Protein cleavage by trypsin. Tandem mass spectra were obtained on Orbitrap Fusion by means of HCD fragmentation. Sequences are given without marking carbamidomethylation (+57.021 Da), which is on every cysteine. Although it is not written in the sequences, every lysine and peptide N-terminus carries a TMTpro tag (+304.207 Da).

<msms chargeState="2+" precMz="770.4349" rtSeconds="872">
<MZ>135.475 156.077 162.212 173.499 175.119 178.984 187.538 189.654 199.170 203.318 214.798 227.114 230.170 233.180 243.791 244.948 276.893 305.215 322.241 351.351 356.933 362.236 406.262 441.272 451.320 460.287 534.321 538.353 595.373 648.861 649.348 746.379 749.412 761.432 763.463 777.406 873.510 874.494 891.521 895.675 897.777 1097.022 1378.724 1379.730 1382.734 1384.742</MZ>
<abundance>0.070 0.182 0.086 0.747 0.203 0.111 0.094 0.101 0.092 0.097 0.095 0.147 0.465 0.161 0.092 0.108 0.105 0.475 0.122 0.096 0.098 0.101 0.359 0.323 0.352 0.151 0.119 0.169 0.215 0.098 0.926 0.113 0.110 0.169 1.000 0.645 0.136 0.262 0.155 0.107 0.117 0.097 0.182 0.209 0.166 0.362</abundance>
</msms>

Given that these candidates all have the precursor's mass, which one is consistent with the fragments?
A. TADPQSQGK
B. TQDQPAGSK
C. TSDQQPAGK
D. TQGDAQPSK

B fits best.

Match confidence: confident
Fragment ions: 763.463 y5; 649.348 b3; 777.406 b4; 305.215 whole tag; 406.262 b1; 451.320 y1; 874.494 y6-NH3; 595.373 y3; 538.353 y2; 761.432 parent-H2O++; 891.521 y6; 873.510 y6-H2O; 534.321 b2; 749.412 a4